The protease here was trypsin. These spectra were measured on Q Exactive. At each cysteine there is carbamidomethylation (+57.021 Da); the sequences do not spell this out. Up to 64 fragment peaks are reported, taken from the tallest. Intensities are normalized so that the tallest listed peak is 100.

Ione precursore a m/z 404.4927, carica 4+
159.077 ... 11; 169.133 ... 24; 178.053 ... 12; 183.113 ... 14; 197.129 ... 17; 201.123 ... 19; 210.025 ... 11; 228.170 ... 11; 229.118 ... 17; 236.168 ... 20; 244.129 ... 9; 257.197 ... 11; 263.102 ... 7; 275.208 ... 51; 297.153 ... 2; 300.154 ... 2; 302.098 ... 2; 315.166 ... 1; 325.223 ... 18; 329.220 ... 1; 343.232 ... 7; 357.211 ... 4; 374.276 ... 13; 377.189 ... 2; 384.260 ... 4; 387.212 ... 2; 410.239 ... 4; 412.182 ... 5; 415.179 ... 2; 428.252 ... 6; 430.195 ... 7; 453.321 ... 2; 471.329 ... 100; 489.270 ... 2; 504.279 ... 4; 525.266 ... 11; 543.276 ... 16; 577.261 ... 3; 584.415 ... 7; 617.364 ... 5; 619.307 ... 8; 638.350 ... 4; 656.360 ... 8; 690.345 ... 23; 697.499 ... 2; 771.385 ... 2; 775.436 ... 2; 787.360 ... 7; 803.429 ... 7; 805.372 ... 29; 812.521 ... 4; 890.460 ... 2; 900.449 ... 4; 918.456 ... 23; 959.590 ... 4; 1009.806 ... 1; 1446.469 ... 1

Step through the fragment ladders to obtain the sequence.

The uncharged mass of the precursor at m/z 404.4927 (4+) is 1613.942 Da.

For the y series, read from the C-terminus and start from water plus a proton (19.018):
y2 275.208: +256.190 = a gap consistent with K + K
y3 374.276: +99.068 = V
y4 471.329: +97.053 = P
y5 584.415: +113.086 = L/I
y6 697.499: +113.084 = L/I
y7 812.521: +115.022 = D
y8 959.590: +147.069 = F
Subtract the last y ion from the whole peptide (MH+): 655.36 = unidentified residues

From the N-terminus, the b series, with one proton (1.007) as its origin:
b2 229.118: +228.111 = tentatively D + L/I, or E + V, or M + P, order unknown
b3 300.154: +71.036 = A
b4 415.179: +115.025 = D
b5 543.276: +128.097 = K
b6 656.360: +113.084 = L/I
b7 803.429: +147.069 = F
b8 918.456: +115.027 = D

Result: [gap 228.111]ADKLFDLLPV[gap 256.190], incomplete where a mass is shown. L = Leu or Ile.

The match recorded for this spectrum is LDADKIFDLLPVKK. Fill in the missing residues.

Gap 228.111 -> LD (228.111)
Gap 256.190 -> KK (256.190)
Peptide mass: 1613.939 Da (calculated).

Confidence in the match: very high, 99%
Marked peaks:
  169.133 int PV-CO
  197.129 int PV
  201.123 a2
  228.170 int VK
  229.118 b2
  236.168 y4 2+
  244.129 int DK
  257.197 y2-H2O
  263.102 int FD
  275.208 y2
  300.154 b3
  302.098 int DAD
  315.166 int ADK
  325.223 int PVK
  357.211 int DKI
  374.276 y3
  415.179 b4
  428.252 int ADKI
  430.195 int DADK
  453.321 y4-H2O
  471.329 y4
  489.270 int IFDL
  504.279 int DKIF
  525.266 b5-H2O
  543.276 b5
  584.415 y5
  638.350 b6-H2O
  656.360 b6
  697.499 y6
  775.436 a7
  803.429 b7
  812.521 y7
  890.460 a8
  900.449 b8-H2O
  918.456 b8
  959.590 y8